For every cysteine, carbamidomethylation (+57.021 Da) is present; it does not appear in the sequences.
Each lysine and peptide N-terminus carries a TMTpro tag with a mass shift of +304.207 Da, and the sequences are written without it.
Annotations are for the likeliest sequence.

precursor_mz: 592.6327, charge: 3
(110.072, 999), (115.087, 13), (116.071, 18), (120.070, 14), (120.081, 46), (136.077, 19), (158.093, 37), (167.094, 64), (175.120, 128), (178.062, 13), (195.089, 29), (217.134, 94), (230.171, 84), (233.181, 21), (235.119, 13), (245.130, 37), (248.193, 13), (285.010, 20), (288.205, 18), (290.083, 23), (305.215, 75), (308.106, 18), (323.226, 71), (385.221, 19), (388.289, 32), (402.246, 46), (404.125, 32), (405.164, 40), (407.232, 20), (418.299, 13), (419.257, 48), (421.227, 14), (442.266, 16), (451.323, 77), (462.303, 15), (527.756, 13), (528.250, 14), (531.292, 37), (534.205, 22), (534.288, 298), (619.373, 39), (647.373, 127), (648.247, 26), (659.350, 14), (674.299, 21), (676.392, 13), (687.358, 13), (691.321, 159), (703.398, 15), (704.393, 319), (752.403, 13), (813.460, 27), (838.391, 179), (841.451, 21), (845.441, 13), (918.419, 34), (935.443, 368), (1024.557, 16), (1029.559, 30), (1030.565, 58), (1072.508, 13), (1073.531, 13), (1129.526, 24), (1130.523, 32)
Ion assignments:
175.120 → y1 +R
288.205 → y2 +L
402.246 → y3 +N
531.292 → y4 +E
691.321 → y5 +C
838.391 → y6 +F
935.443 → y7 +P
1072.508 → y8 +H
1129.526 → y9 +G
419.257 → b1 +N
534.288 → b2 +D
647.373 → b3 +L
704.393 → b4 +G
841.451 → b5 +H
421.227 → b5^2+
158.093 → y1-NH3
385.221 → y3-NH3
674.299 → y5-NH3
918.419 → y7-NH3
527.756 → y8-H2O^2+
528.250 → y8-NH3^2+
687.358 → b4-NH3
619.373 → a3
813.460 → a5
167.094 → GH-CO internal
195.089 → GH internal
217.134 → PF-CO internal
235.119 → HP internal
245.130 → PF internal
290.083 → CE internal
308.106 → FC internal
404.125 → CEN internal
405.164 → PFC internal
534.205 → PFCE internal
648.247 → PFCEN internal
110.072 → imm. H
120.081 → imm. F
305.215 → cleaved tag
1130.523 → y9 13C
Putative IDs: {"NDLGHPFCENLR": 0.99}
Molecular formula: C70[13C]7H119N21[15N]2O23S | Mass error: +1.0 ppm | Cleavages seen: 11 of 11 | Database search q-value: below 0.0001 | From protein: Glycogen debranching enzyme (Agl, F8VPN4) | Species: Mus musculus | Measured neutral mass: 1774.876 Da

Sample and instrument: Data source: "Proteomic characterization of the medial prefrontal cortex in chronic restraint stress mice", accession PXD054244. Species sampled: Mus musculus. Enzyme used for proteolysis: trypsin. Spectra from Orbitrap Fusion Lumos.